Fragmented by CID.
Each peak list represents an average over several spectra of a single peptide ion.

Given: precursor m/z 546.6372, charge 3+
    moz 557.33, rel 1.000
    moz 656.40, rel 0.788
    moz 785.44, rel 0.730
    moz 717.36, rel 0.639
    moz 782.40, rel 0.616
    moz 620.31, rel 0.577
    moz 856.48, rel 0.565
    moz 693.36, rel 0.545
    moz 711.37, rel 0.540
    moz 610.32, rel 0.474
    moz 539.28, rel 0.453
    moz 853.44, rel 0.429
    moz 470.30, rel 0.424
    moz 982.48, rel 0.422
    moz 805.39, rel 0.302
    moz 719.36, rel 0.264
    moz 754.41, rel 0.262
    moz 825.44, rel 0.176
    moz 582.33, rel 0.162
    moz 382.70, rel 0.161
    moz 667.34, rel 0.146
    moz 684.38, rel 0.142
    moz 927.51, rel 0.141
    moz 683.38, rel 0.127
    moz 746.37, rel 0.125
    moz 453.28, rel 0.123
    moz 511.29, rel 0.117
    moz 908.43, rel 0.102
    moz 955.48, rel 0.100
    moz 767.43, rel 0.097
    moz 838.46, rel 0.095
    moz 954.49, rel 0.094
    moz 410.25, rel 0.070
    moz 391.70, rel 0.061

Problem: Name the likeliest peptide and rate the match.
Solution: RVPGEATAAEVSPVVR [99%]

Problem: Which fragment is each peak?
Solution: 557.33 [y5], 656.40 [y6], 785.44 [y7], 782.40 [b8], 856.48 [y8], 693.36 [b7-H2O], 711.37 [b7], 610.32 [b6], 539.28 [b5], 853.44 [b9], 470.30 [y4], 982.48 [b10], 754.41 [a8], 825.44 [a9], 582.33 [a6], 382.70 [b8-H2O++], 927.51 [y9], 683.38 [a7], 453.28 [y4-NH3], 511.29 [a5], 955.48 [a10 isotope], 767.43 [y7-H2O], 838.46 [y8-H2O], 954.49 [a10], 410.25 [b4], 391.70 [b8++]

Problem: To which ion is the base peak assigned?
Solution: Identity of m/z 557.33: y5 - the last 5 residues (SPVVR), charge 1+.

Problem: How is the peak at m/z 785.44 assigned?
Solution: The peak at m/z 785.44 belongs to y7, i.e. the last 7 residues (EVSPVVR), charge 1+.